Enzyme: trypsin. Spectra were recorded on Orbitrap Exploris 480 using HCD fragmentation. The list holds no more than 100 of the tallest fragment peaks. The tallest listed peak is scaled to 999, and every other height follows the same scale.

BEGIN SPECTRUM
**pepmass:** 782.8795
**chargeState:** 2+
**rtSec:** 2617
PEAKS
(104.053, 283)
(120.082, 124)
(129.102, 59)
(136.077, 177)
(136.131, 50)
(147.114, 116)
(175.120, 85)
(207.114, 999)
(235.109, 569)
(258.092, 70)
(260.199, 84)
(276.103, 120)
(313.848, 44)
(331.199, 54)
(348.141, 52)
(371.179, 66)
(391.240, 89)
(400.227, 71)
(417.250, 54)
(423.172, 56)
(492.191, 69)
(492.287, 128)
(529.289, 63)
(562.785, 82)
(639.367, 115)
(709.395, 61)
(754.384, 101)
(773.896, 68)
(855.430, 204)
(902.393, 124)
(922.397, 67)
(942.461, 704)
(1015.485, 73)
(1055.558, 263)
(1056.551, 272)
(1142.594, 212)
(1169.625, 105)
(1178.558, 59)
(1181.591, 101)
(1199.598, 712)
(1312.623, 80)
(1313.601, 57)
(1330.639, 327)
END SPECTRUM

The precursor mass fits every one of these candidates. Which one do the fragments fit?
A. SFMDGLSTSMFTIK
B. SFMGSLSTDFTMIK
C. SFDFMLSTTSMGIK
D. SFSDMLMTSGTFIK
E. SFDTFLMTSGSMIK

Option: B; peptide: SFMGSLSTDFTMIK.

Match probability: 99%
Annotation:
mz,ion
147.114,y1
260.199,y2
391.240,y3
492.287,y4
754.384,y6
855.430,y7
942.461,y8
1055.558,y9
1142.594,y10
1199.598,y11
1330.639,y12
235.109,b2
423.172,b4
129.102,y1-18
562.785,y10-18^2
1181.591,y11-18
1312.623,y12-18
1313.601,y12-17
348.141,b3-18
492.191,b5-18
207.114,a2
258.092,internal MGS-18
276.103,internal MGS
104.053,imm(M)
120.082,imm(F)